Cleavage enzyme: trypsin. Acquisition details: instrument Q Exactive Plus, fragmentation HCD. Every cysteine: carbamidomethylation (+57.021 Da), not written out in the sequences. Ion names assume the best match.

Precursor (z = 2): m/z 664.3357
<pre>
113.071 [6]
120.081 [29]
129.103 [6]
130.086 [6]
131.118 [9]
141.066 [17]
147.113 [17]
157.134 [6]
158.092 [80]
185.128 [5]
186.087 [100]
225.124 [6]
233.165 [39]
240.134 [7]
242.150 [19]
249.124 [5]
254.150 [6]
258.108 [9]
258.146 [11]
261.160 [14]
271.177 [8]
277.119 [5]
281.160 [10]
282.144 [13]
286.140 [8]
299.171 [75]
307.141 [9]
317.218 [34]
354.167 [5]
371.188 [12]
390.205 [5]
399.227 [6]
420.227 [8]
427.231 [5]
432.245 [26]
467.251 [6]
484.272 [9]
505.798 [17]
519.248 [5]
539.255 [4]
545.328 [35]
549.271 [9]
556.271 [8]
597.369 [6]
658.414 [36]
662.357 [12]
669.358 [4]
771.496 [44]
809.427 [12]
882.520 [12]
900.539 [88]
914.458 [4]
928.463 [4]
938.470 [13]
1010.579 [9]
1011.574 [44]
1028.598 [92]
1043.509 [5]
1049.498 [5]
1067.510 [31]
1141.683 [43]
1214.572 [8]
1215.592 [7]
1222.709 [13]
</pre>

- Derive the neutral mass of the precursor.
  The expression (m/z − 1.00728) × 2 evaluates to 1326.657 Da.

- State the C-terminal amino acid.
  That is lysine (K).

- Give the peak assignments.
  imm(F) = 120.081 | y1-H2O = 129.103 | y1-NH3 = 130.086 | y1 = 147.113 | a2 = 233.165 | b2 = 261.160 | y2 = 307.141 | b3 = 390.205 | y3 = 420.227 | b4 = 519.248 | y4 = 549.271 | y5 = 662.357 | y6 = 809.427 | y7 = 938.470 | y8-H2O = 1049.498 | y8 = 1067.510 | y9 = 1214.572

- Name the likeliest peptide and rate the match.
  1. LFEEFLELCK, probability 99%

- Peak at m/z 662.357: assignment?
  The ion y5 accounts for m/z 662.357: the last 5 residues (LELCK), charge 1+.

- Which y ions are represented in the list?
  y1, y2, y3, y4, y5, y6, y7, y8 and y9.

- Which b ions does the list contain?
  b2, b3 and b4.